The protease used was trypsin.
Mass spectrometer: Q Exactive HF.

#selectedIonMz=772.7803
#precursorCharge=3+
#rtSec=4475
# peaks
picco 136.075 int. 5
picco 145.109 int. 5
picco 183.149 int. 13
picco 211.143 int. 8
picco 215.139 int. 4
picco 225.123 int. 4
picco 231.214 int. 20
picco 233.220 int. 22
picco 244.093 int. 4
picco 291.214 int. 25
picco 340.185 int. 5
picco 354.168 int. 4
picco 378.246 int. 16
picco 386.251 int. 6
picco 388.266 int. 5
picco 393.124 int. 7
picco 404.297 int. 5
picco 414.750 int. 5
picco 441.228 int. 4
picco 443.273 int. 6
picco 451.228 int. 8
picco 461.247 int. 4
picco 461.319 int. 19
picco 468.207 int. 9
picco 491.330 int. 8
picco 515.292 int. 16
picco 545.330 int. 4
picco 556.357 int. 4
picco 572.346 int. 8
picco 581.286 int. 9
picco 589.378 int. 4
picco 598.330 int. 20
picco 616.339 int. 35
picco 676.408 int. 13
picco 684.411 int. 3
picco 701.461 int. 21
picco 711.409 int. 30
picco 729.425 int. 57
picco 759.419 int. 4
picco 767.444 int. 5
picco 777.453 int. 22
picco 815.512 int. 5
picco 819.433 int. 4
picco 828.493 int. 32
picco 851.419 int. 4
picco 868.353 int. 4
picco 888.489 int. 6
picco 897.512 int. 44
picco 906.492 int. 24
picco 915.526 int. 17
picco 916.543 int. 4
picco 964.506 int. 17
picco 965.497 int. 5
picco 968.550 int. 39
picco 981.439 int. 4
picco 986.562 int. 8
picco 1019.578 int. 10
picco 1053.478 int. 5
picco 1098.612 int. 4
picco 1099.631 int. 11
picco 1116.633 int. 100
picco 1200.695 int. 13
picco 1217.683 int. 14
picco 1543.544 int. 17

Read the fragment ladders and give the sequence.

Given a precursor m/z of 772.7803 and a charge of 3+, the neutral mass equals 2315.319 Da.

y series read C-terminus first; origin at water plus a proton (19.018):
y1 291.214: +272.196 = K(+144.10)
y2 404.297: +113.083 = L/I
y3 461.319: +57.022 = G
y4 589.378: +128.059 = Q
y5 676.408: +87.030 = S
y6 777.453: +101.045 = T
y7 906.492: +129.039 = E
y8 1019.578: +113.086 = L/I
y9 1116.633: +97.055 = P
y10 1217.683: +101.050 = T
Subtracting the last y ion from MH+: 1098.64 = residues left unassigned

b series, N-terminal end first, starting from the mass of a proton (1.007):
b? 386.251: +385.244 = a gap (could be L/I + Q, after taking off the terminal +144.10, in either order)
b? 515.292: +129.041 = E
b? 616.339: +101.047 = T
b? 729.425: +113.086 = L/I
b? 828.493: +99.068 = V
b? 915.526: +87.033 = S
b? 986.562: +71.036 = A
b? 1200.695: +214.133 = a gap (could be L/I + T, in either order)

Across the two ladders, b 986.562 to the complement of y 1217.683: 113.09 = L/I

That gives <gap 385.244>ETLVSALTPLETSQGLK(itraq4); these steps do not settle the rest. I and L are not distinguished.

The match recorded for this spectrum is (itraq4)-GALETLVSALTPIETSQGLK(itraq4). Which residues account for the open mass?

Gap 385.244 -> (itraq4)-GAL (385.245)
Calculated mass 2315.319 Da; observed 2315.319 Da.

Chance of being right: 0.99
Ions assigned: whole tag (145.109) | internal PI-CO (183.149) | internal PI (211.143) | internal TL (215.139) | y1 (291.214) | internal PIE (340.185) | b3 (386.251) | y2 (404.297) | y3 (461.319) | b4 (515.292) | y4-NH3 (572.346) | y4 (589.378) | b5-H2O (598.330) | b5 (616.339) | y5 (676.408) | b6-H2O (711.409) | b6 (729.425) | y6 (777.453) | b7 (828.493) | y7-H2O (888.489) | b8-H2O (897.512) | y7 (906.492) | b8 (915.526) | b9-H2O (968.550) | b9 (986.562) | y8 (1019.578) | y9 (1116.633) | b11 (1200.695) | y10 (1217.683)